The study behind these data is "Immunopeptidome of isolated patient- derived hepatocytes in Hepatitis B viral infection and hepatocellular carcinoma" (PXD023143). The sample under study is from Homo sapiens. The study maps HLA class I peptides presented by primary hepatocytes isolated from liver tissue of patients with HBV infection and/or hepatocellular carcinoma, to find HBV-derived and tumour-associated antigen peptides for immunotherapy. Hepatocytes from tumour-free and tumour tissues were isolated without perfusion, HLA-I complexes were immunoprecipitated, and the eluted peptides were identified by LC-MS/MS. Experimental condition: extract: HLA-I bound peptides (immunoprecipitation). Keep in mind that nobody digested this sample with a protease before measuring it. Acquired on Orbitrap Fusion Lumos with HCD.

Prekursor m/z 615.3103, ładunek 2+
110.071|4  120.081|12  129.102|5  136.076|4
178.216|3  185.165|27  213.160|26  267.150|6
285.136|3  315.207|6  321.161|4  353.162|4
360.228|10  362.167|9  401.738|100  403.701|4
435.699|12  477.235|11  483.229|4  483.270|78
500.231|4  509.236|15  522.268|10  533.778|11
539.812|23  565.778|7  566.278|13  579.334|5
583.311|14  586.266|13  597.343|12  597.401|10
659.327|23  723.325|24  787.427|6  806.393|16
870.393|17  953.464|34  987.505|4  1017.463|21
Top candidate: VLFFHTM(ox)RY (prob. 99%)
Modified residues: oxidation on M7 | Elemental formula: C59H84N14O13S | Monoisotopic mass: 1228.6063 Da | Mass error: -0.2 ppm | Matched intensity: 54% | Cleavages seen: 5 of 8 | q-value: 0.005 | Protein: Transketolase (TKT, P29401) | Neutral mass: 1228.606 Da
Interpreted peaks: 953.464 (y7-CH4SO), 185.165 (a2), 213.160 (b2), 723.325 (y5), 659.327 (y5-CH4SO), 1017.463 (y7), 870.393 (y6), 806.393 (y6-CH4SO), 509.236 (y7++), 583.311 (parent-CH4SO++), 586.266 (y4), 120.081 (immonium F), 435.699 (y6++), 477.235 (y7-CH4SO++), 533.778 (y8-CH4SO++), 360.228 (b3), 522.268 (y4-CH4SO), 362.167 (y5++), 565.778 (y8++), 403.701 (y6-CH4SO++), 500.231 (y7-H2O++), 110.071 (immonium H), 353.162 (y5-H2O++), 136.076 (immonium Y)